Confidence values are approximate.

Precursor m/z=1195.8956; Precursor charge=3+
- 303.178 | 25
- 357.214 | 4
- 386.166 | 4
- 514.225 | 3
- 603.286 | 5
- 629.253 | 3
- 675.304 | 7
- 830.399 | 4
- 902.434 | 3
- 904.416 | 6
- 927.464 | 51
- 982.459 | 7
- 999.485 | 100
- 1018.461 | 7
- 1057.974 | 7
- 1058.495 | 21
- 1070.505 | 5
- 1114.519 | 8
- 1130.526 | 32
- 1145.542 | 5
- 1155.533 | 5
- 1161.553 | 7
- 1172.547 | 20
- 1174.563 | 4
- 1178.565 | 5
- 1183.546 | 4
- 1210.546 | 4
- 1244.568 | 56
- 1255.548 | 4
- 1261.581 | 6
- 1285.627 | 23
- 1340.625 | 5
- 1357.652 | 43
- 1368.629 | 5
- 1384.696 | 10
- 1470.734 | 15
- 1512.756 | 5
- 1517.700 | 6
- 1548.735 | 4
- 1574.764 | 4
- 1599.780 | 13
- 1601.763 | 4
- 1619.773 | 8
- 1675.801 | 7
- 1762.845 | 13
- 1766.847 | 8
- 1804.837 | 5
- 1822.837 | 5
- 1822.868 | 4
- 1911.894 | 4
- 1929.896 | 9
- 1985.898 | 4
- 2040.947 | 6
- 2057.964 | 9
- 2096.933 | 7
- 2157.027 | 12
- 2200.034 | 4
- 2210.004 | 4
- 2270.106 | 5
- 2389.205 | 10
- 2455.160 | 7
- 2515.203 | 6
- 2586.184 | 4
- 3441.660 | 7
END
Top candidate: ADAQQN[Deamidated]KFNKDQQSAFYEILNMPNLNEEQR isolated at M+1
Assignment confidence: 90%
Runners-up: none found
Bonds covered: 17 of 29
Protein: Immunoglobulin G-binding protein A (spa, P38507)
Protein positions: 93-122
Species: Staphylococcus aureus
Ions assigned: y(2) at 303.178; b(4) at 386.166; b(5) at 514.225; b(6) at 629.253; y(5) at 675.304; y(7) at 902.434; b(8) at 904.416; y(8)-NH3 at 982.459; y(8) at 999.485; b(9) at 1018.461; b(18)++ at 1057.974; b(19)++ at 1114.519; y(9) at 1130.526; y(10) at 1244.568; b(11) at 1261.581; y(11)-NH3 at 1340.625; y(11) at 1357.652; y(12) at 1470.734; b(13) at 1517.700; y(13) at 1599.780; y(14) at 1762.845; b(16)-H2O at 1804.837; b(16) at 1822.837; b(17) at 1985.898; b(18)-H2O at 2096.933; b(19)-H2O at 2210.004; b(21) at 2455.160; b(22) at 2586.184

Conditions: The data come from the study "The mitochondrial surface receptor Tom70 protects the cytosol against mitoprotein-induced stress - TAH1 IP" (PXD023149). Sample from Saccharomyces cerevisiae. Sample details: material: cell lysate; extract: GFP-Trap immunoprecipitate. The protease here was trypsin. Spectra were acquired on Q Exactive HF. Fragment m/z values are singly charged equivalents where a charge could be assigned, and as recorded otherwise.